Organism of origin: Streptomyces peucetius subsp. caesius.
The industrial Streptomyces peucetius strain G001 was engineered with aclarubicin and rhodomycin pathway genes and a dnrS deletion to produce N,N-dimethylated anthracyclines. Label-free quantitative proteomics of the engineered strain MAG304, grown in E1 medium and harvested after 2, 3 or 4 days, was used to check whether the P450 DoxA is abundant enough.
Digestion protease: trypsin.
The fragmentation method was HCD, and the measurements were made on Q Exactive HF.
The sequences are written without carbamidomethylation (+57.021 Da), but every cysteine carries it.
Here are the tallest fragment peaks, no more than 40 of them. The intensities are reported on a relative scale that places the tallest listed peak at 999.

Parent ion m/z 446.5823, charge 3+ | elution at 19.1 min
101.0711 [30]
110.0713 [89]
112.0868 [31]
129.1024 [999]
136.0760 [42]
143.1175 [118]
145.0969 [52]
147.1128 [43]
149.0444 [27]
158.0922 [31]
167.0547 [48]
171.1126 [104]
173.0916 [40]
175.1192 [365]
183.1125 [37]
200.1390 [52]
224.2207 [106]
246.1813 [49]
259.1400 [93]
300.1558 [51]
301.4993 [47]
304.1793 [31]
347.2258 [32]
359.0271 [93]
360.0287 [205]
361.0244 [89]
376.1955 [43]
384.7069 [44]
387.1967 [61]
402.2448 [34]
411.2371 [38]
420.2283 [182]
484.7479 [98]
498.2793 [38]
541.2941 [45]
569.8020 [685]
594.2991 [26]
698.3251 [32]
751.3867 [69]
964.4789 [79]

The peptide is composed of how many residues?
It has 12 residues.

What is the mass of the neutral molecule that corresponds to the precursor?
Neutral mass = 3 × (m/z − 1.00728) = 1336.725 Da.

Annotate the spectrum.
101.0711 [immonium Q] | 112.0868 [immonium R-NH3] | 158.0922 [y1-NH3] | 175.1192 [y1] | 183.1125 [b2-NH3] | 200.1390 [b2] | 300.1558 [internal GLE] | 376.1955 [y6-NH3++] | 384.7069 [y6++] | 387.1967 [y3] | 420.2283 [y7++] | 484.7479 [y8++] | 541.2941 [y9++] | 569.8020 [y10++] | 594.2991 [internal PQRPD] | 751.3867 [y6-NH3]

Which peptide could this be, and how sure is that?
AKGLEAPQRPDR - 99%

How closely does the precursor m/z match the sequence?
We calculate m/z 446.5810, so the error is +2.9 ppm.

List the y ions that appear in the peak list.
y1, y3, y6, y7, y8, y9 and y10.

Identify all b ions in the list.
b2.